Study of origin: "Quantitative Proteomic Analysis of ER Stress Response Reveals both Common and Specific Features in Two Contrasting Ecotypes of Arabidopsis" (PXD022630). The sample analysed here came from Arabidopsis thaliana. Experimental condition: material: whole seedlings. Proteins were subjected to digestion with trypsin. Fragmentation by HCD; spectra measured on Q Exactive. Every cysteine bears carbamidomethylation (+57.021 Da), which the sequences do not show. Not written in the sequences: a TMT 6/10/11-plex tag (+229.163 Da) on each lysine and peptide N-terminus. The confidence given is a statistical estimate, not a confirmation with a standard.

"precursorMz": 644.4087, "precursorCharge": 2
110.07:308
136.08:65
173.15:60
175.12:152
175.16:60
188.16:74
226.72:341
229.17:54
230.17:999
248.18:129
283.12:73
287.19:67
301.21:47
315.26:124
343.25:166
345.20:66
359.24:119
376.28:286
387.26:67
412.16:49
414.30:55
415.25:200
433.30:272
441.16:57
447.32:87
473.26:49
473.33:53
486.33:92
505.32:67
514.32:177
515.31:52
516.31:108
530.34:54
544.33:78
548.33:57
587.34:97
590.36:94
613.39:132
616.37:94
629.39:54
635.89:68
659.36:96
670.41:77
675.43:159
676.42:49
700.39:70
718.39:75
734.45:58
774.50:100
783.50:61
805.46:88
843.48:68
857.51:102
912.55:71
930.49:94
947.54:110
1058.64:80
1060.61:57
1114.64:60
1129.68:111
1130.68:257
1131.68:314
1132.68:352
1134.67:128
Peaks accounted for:
whole tag 230.17
b1 287.19
y1-NH3 359.24
y1 376.28
a2 387.26
b2 415.25
a3 486.33
y2 505.32
b3 514.32
b4 613.39
precursor-NH3++ 635.89
b5 670.41
y4 675.43
y5 774.50
b6 783.50
b7 912.55
Peptide: GQVVGLEK
Confidence in the match: secure
Could also be: none
Elemental formula: C52[13C]8H104N12[15N]2O16
Calculated monoisotopic mass: 1286.7964 Da
Precursor error: +5.0 ppm
Order not shown by the fragments: none